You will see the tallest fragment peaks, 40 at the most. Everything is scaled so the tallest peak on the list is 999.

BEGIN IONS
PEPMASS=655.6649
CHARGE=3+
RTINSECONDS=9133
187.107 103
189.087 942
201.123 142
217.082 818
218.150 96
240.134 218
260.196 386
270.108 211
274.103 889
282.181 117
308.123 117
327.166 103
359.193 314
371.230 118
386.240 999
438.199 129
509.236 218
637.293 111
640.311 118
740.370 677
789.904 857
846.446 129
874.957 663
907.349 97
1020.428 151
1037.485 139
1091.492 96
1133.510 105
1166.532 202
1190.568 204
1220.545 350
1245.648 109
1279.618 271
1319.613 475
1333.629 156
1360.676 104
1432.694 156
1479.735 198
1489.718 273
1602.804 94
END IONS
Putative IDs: {"SEGIVSLLEFRDDDEIK": "confident, 99%"}
PTMs: none | Chemical formula: C85H137N21O32 | Calculated monoisotopic mass: 1963.9739 Da | Precursor mass error: -0.5 ppm | Bonds covered: 8 of 16 | Taxon: Chlorobaculum tepidum | Measured neutral mass: 1963.973 Da | Order not fixed by the main ion series: S1-E2, S6-L7, F10-E15, I16-K17
Explained peaks: 189.087 a2 | 274.103 b3 | 789.904 y13^2 | 217.082 b2 | 740.370 y12^2 | 874.957 y15^2 | 260.196 y2 | 1279.618 y10 | 1166.532 y9 | 1479.735 y12 | 201.123 int SL | 1037.485 y8 | 846.446 y14^2 | 640.311 y10^2 | 371.230 y3-H2O | 187.107 int VS

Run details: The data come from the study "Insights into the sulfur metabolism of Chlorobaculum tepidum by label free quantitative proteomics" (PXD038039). Sampled organism(s): Chlorobaculum tepidum TLS. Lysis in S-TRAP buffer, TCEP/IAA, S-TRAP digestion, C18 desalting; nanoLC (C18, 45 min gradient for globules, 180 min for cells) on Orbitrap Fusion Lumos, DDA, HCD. Sample conditions: material: whole cell lysate; time: 20 hours post incubation. Digest: trypsin. Ion dissociation was performed by HCD.